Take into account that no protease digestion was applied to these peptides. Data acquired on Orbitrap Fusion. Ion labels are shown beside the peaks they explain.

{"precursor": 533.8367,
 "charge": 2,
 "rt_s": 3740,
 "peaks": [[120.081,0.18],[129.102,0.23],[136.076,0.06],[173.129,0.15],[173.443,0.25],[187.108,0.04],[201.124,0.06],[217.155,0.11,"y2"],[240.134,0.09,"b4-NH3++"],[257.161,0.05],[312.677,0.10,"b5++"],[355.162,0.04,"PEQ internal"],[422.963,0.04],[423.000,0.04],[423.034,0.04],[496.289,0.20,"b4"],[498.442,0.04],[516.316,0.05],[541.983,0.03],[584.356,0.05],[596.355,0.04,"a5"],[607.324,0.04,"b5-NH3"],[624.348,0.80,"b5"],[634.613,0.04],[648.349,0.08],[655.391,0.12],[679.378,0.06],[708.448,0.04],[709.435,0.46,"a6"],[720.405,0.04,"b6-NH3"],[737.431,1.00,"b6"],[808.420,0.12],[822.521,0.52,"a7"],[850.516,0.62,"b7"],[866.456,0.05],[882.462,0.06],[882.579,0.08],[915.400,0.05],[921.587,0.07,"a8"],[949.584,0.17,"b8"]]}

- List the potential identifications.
  RIPEQIIVV
Probability correct: 99%

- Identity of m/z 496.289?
  The peak at m/z 496.289 belongs to b4, i.e. the first 4 residues (RIPE), charge 1+.

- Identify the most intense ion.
  At m/z 737.431: b6, corresponding to the first 6 residues (RIPEQI), charge 1+.

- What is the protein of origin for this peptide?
  General transcription factor 3C polypeptide 1 (GTF3C1, Q12789), residues 1585 to 1593.